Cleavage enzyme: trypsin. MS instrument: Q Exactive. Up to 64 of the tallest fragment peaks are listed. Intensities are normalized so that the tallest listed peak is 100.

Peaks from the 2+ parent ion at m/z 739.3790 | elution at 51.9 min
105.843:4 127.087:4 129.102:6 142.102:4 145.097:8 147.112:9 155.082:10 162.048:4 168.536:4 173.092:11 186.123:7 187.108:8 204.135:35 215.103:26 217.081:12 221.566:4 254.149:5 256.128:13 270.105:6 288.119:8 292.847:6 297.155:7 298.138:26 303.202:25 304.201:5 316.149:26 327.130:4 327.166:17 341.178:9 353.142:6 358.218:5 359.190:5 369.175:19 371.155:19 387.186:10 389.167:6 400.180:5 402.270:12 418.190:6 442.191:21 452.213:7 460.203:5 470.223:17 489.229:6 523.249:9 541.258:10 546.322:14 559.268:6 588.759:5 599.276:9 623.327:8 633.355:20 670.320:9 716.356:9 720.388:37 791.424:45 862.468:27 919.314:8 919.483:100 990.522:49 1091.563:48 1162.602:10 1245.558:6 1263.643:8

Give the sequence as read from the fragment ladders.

The precursor ion (m/z 739.3790, charge 2+) has a neutral mass of 1476.743 Da.

The y series goes from the C-terminus, and its starting value is water plus a proton (19.018):
y1 147.112: +128.094 = K
y2 204.135: +57.023 = G
y3 303.202: +99.067 = V
y4 402.270: +99.068 = V
y6 546.322: +144.052 = maybe G + S; order not shown
y7 633.355: +87.033 = S
y8 720.388: +87.033 = S
y9 791.424: +71.036 = A
y10 862.468: +71.044 = A
y11 919.483: +57.015 = G
y12 990.522: +71.039 = A
y13 1091.563: +101.041 = T
y14 1162.602: +71.039 = A
y15 1263.643: +101.041 = T
Taking the last y ion from MH+ leaves 214.11 = maybe D + V; order not shown

b series | from N-terminus | start H+ (1.007):
b2 215.103: +214.096 = maybe D + V; order not shown
b3 316.149: +101.046 = T
b4 387.186: +71.037 = A
b6 559.268: +172.082 = maybe A + T; order not shown

From these steps alone: [214.096 Da]TATAGAASS[144.052 Da]VVGK.

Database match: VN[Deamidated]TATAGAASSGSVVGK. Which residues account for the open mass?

Gap 214.096 -> VN[Deamidated] (214.095)
Gap 144.052 -> GS (144.053)
Calculated mass 1476.742 Da; observed 1476.743 Da.

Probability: 98%
Assigned peaks: y1-H2O+ 129.102 | internal-TA-CO 145.097 | y1+ 147.112 | internal-TA-H2O 155.082 | internal-TA 173.092 | y2-H2O+ 186.123 | a2+ 187.108 | y2+ 204.135 | b2+ 215.103 | internal-N[Deamidated]T 217.081 | internal-N[Deamidated]TA-H2O 270.105 | internal-N[Deamidated]TA 288.119 | b3-H2O+ 298.138 | y3+ 303.202 | b3+ 316.149 | a4+ 359.190 | b4-H2O+ 369.175 | b4+ 387.186 | internal-N[Deamidated]TAT 389.167 | y4+ 402.270 | b5-H2O+ 470.223 | b6-H2O+ 541.258 | y6+ 546.322 | b6+ 559.268 | y15-H2O++ 623.327 | y7+ 633.355 | y8+ 720.388 | y9+ 791.424 | y10+ 862.468 | y11+ 919.483 | y12+ 990.522 | y13+ 1091.563 | y14+ 1162.602 | y15+ 1263.643